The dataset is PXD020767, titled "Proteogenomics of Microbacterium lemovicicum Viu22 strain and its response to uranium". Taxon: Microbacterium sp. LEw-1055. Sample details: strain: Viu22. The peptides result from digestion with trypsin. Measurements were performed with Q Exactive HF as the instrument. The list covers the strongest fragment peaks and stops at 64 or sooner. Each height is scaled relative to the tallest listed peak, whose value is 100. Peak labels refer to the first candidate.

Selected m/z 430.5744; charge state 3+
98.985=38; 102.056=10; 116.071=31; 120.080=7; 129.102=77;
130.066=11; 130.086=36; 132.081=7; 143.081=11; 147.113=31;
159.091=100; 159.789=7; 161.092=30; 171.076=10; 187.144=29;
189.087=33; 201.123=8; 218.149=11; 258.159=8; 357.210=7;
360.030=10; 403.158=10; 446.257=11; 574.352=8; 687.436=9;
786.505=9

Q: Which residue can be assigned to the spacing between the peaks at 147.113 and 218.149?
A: It works out to 71.036, which fits alanine (A) (residue mass 71.037).

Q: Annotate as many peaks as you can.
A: 102.056 is immonium E, 129.102 is y1-H2O, 130.086 is y1-NH3, 147.113 is y1, 159.091 is immonium W, 161.092 is a2, 171.076 is b2-H2O, 189.087 is b2, 201.123 is y2-NH3, 218.149 is y2, 357.210 is internal-LKD, 403.158 is internal-SEW, 446.257 is y4, 574.352 is y5, 687.436 is y6, 786.505 is y7

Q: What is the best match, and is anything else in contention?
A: TSEWVLKDLAK
Certainty: almost certain, 99%

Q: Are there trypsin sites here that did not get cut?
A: 1, C-terminal to K7.

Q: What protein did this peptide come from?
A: NADH dehydrogenase (NS220_12280, A0A147EVG0, Microbacterium testaceum), residues 217 to 227 (shared; other genes: 3).

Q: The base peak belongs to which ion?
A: The ion immonium W accounts for m/z 159.091: the immonium ion of tryptophan.